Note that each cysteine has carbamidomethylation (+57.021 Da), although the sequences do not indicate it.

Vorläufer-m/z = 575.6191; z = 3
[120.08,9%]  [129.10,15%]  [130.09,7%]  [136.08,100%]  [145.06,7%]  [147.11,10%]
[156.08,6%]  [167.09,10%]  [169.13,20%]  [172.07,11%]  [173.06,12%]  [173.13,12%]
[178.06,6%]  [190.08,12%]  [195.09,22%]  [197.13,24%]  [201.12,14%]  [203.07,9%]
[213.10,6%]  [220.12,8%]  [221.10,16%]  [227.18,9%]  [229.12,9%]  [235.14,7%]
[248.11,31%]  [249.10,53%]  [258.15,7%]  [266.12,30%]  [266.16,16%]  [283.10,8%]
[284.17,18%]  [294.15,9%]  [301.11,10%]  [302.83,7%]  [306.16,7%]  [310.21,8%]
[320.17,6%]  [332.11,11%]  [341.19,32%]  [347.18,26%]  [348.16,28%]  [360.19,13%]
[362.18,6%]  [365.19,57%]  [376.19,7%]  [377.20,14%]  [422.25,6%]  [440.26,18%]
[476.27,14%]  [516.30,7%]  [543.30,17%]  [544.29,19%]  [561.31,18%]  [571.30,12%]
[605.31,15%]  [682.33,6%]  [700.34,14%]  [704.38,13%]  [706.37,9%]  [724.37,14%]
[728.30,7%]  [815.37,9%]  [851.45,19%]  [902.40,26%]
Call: QHVPVYVSDEMVGHK
Reliability: 99%
Other possibilities: none in contention
Modified residues: none; Elemental formula: C76H117N21O23S; Theoretical neutral mass: 1723.8352 Da; Precursor error: +0.2 ppm; Backbone bonds with an ion: 12 of 14; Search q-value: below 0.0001; Source protein: Small ribosomal subunit protein uS19 (rpsS, B4F1I8); Location: 56-70; Protein's organism: Proteus mirabilis; Precursor neutral mass: 1723.835 Da; Order not shown by the fragments: Q1-H2, P4-V5
Annotation: {"y1": 147.11, "y2": 284.17, "y3": 341.19, "y4": 440.26, "y5": 571.30, "y6": 700.34, "y7": 815.37, "y8": 902.40, "b2": 266.12, "b3": 365.19, "b5": 561.31, "b6": 724.37, "y1-18": 129.10, "y1-17": 130.09, "y2-18": 266.16, "y4-18": 422.25, "y6-18": 682.33, "b2-18": 248.11, "b2-17": 249.10, "b3-18": 347.18, "b3-17": 348.16, "b5-18": 543.30, "b5-17": 544.29, "b6-18": 706.37, "internal GH-28": 167.09, "internal VP-28": 169.13, "internal GH": 195.09, "internal VP": 197.13, "internal SD": 203.07, "internal VGH": 294.15, "internal SDE": 332.11, "internal PVY": 360.19, "Imm-Y": 136.08}

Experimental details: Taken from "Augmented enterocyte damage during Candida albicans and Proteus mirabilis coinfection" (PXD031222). Species in the dataset: Candida albicans and Proteus mirabilis HI4320. Sample conditions: strain: HI4320; medium: KBM cell culture medium; treatment: none (unconditioned medium); time: 5 h. Proteins were subjected to digestion with trypsin. MS instrument: Q Exactive HF.